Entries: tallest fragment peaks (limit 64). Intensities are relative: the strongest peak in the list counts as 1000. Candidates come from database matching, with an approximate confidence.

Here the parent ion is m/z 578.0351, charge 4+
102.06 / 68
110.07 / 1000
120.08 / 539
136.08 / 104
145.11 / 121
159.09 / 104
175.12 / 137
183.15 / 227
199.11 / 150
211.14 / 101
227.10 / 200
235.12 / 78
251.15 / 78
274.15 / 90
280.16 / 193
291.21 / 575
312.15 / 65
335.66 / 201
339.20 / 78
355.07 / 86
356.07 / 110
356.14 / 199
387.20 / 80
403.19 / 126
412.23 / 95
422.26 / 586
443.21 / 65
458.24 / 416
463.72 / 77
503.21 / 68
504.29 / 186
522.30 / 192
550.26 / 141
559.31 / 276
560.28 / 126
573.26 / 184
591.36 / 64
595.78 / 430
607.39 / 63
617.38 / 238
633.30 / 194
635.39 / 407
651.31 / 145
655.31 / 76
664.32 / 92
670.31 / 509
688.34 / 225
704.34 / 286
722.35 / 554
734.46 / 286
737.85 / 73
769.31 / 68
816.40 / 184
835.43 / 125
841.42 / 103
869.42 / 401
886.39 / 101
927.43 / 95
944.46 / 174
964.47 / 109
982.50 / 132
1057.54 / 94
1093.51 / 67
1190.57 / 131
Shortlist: {"(itraq4)-EEFTAFLHPEEFEHMK(itraq4)": "firm"}
PTMs: an iTRAQ 4-plex tag on the N-terminus and an iTRAQ 4-plex tag on K16
Formula: C101[13C]6H153N23[15N]2O30S
Calculated mass: 2308.1078 Da
Precursor error: +1.5 ppm
Explained intensity: 61%
Backbone bonds with an ion: 14 of 15
Organism: Mus musculus
Observed mass: 2308.111 Da
Annotation:
imm(E): 102.06
imm(H): 110.07
imm(F): 120.08
cleaved tag: 145.11
internal PE-CO: 199.11
internal PE: 227.10
internal HP: 235.12
internal LH: 251.15
b1: 274.15
y3^2: 280.16
y1: 291.21
internal PEE: 356.14
b2: 403.19
y2: 422.26
y9^3: 443.21
internal PEEF: 503.21
b3: 550.26
y3: 559.31
b8^2: 560.28
y8^2: 595.78
b4-H2O: 633.30
b4: 651.31
y9-H2O^2: 655.31
y9^2: 664.32
b5-H2O: 704.34
b5: 722.35
b11^2: 737.85
internal PEEFEH: 769.31
y5: 835.43
a6: 841.42
b6: 869.42
y6: 964.47
b7: 982.50
y7: 1093.51
y8: 1190.57

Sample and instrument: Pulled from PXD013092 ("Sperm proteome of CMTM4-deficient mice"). The sample was obtained from Mus musculus. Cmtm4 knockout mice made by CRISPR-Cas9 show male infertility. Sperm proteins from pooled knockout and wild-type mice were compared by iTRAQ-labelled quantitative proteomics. Sample conditions: material: sperm; itraq mix: Cmtm4 knockout and wild type. Protein digestion was performed with trypsin. The spectra were recorded on Q Exactive.